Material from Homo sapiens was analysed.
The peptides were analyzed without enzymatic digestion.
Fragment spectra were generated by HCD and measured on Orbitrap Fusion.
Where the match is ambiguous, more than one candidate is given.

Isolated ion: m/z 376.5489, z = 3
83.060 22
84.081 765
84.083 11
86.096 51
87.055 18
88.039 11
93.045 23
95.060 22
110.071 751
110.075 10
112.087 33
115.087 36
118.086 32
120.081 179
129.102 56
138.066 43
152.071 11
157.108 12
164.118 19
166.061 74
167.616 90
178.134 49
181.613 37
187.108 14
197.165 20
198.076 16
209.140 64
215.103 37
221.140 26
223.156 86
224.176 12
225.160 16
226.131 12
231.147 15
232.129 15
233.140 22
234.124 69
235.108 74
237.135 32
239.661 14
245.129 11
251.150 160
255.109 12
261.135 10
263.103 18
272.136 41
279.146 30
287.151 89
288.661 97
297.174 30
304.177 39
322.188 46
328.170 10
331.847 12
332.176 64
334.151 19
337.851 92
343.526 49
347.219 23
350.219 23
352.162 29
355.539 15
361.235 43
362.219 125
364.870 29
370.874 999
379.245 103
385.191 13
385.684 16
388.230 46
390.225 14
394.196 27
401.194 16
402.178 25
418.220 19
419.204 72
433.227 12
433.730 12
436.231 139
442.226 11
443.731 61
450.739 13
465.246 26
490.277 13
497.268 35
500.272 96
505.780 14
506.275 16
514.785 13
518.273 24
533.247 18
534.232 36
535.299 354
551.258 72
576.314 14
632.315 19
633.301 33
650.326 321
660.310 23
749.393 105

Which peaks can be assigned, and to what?
118.086 y1; 232.129 y2; 388.230 y3; 535.299 y4; 650.326 y5; 749.393 y6; 443.731 y7^2+; 500.272 y8^2+; 379.245 b3; 239.661 b4^2+; 297.174 b5^2+; 505.780 b8^2+; 215.103 y2-17; 518.273 y4-17; 632.315 y5-18; 633.301 y5-17; 224.176 b2-18; 225.160 b2-17; 361.235 b3-18; 362.219 b3-17; 181.613 b3-17^2+; 231.147 b4-17^2+; 576.314 b5-17; 288.661 b5-17^2+; 497.268 b8-17^2+; 370.874 precursor-17^3+; 209.140 int. HV-28; 223.156 int. LH-28; 235.108 int. DF-28; 237.135 int. HV; 251.150 int. LH; 263.103 int. DF; 304.177 int. FR; 350.219 int. LHV; 352.162 int. HVD; 418.220 int. FRN; 419.204 int. DFR; 465.246 int. LHVD; 533.247 int. DFRN; 84.081 imm(K-17); 86.096 imm(L/I); 87.055 imm(N); 88.039 imm(D); 110.071 imm(H); 112.087 imm(R-17); 120.081 imm(F)

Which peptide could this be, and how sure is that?
KLHVDFRNV (high)

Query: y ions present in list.
y1, y2, y3, y4, y5, y6, y7 and y8.

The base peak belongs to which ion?
m/z 370.874 = precursor-17^3+; the whole peptide after loss of ammonia.

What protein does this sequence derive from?
Small ribosomal subunit protein mS40 (MRPS18B, Q9Y676), residues 112 to 120.